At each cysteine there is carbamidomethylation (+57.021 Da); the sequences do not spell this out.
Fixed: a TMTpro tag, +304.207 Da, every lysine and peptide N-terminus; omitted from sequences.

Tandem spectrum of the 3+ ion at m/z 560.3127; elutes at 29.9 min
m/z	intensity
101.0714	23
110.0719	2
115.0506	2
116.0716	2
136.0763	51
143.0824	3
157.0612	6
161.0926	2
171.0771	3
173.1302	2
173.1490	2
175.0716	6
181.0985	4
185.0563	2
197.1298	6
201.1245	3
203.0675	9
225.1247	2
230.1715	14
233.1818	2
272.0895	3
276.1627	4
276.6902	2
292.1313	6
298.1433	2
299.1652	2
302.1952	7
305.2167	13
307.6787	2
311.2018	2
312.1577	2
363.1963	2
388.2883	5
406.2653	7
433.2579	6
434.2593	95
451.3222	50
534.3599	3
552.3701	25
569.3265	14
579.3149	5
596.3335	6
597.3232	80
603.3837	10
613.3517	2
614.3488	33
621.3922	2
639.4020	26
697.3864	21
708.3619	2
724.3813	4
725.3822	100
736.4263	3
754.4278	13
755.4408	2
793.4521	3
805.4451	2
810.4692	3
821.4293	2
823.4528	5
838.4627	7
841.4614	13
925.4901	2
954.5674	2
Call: EYQLSDSTK (confident)
PTMs: only the fixed ones | Precursor error: +5.5 ppm | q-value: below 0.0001 | Protein match: Guanine nucleotide-binding protein G(q) subunit alpha (Gnaq, P21279) | Residues: 150-158 | Order not shown by the fragments: none
Annotation:
725.38: b3
434.26: b1
597.32: b2
136.08: immonium Y
451.32: y1
639.40: y3
552.37: y2
101.07: immonium Q
697.39: a3
569.33: a2
754.43: y4
305.22: intact tag
841.46: y5
203.07: internal-SD
406.27: a1
838.46: b4
175.07: internal-SD-CO
292.13: internal-YQ
579.31: b2-H2O
823.45: y5-H2O
534.36: y2-H2O
810.47: a4
736.43: y4-H2O
201.12: internal-LS
185.06: internal-SD-H2O
708.36: b3-NH3
173.13: internal-LS-CO
276.69: y2²⁺
621.39: y3-H2O
311.20: y3-H2O²⁺

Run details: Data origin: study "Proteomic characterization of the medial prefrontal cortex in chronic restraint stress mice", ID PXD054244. The sample originates from Mus musculus. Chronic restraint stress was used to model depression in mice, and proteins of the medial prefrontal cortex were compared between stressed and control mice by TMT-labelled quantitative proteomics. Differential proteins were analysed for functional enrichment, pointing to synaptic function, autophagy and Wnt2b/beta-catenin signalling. Sample conditions: material: medial prefrontal cortex. Digestion enzyme: trypsin. Data were collected on Orbitrap Fusion Lumos.